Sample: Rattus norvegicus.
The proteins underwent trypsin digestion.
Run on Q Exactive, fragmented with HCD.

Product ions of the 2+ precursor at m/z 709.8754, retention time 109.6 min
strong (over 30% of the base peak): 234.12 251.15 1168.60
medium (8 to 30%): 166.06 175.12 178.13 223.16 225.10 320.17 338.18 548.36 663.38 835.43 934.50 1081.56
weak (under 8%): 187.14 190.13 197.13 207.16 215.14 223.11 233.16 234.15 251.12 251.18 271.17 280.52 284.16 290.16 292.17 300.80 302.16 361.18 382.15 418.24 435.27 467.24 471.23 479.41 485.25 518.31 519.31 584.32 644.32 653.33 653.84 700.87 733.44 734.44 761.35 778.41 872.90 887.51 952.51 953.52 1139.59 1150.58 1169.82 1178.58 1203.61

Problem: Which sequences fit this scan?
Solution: LHSFVGDDIFLR (very strong)

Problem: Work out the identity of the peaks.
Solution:
175.12  y1
223.16  a2
225.10  int(HS)
251.15  b2
271.17  y2-17
320.17  b3-18
338.18  b3
418.24  y3-17
435.27  y3
467.24  b4-18
471.23  int(HSFV)
485.25  b4
548.36  y4
584.32  b5
644.32  y11-18(2+)
653.33  y11(2+)
663.38  y5
700.87  prec-18(2+)
778.41  y6
835.43  y7
934.50  y8
1081.56  y9
1150.58  y10-18
1168.60  y10

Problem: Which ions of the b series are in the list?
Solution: b2, b3, b4 and b5.

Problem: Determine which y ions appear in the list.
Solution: y1, y3, y4, y5, y6, y7, y8, y9, y10 and y11.

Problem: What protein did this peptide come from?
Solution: Glycogen phosphorylase, liver form (Pygl, P09811), residues 522 to 533.

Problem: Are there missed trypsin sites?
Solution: None present.